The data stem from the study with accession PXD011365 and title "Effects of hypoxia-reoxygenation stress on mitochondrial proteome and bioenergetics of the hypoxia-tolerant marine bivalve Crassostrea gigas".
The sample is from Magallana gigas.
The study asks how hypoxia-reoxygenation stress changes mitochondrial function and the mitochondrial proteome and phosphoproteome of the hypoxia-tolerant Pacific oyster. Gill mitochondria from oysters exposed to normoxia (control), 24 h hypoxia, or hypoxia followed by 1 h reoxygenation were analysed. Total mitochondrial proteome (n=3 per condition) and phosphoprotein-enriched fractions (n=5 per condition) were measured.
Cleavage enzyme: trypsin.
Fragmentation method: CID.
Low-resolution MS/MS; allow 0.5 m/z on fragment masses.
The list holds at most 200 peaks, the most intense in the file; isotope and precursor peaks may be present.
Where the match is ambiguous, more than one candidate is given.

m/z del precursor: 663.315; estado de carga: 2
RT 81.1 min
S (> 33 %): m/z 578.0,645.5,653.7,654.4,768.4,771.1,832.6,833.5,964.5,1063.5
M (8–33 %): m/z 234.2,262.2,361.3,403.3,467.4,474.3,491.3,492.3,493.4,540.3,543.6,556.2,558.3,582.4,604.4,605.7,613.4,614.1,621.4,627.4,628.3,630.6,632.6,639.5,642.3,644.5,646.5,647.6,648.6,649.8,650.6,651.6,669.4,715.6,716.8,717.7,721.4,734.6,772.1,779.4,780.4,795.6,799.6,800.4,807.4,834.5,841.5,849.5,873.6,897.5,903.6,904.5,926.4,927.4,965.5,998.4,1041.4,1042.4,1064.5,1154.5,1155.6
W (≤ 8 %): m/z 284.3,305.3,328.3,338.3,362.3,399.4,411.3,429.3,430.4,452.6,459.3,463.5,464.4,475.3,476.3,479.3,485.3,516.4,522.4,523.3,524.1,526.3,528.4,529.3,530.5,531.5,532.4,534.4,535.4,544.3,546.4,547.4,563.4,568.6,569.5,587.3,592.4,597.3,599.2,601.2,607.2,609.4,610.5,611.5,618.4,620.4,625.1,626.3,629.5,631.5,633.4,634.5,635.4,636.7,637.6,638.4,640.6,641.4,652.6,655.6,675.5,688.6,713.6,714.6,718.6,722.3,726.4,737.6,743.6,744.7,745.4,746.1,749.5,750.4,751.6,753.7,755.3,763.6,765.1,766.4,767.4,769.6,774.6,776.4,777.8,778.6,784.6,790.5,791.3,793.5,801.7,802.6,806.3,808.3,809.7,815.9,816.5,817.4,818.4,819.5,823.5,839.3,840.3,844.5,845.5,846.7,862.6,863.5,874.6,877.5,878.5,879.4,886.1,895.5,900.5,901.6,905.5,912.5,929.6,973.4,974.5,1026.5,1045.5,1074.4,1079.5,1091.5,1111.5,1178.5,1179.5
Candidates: {"VDITEVSDEYR": "99%"}
Modifications: none | Calculated mass: 1324.6147 Da | Matched intensity: 12% | Cleavages seen: 9 of 10 | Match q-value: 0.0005
Fragment assignments:
ion	m/z
prec-H2O++	654.4
y6	768.4
b8-H2O	841.5
y7	897.5
y8	998.4
y3	467.4
b5-H2O	540.3
b5	558.3
y5	669.4
y4	582.4
y10++	614.1
y2	338.3
b4	429.3
y6 isotope	769.6
b7-H2O	726.4
y9	1111.5
b3	328.3
b4-H2O	411.3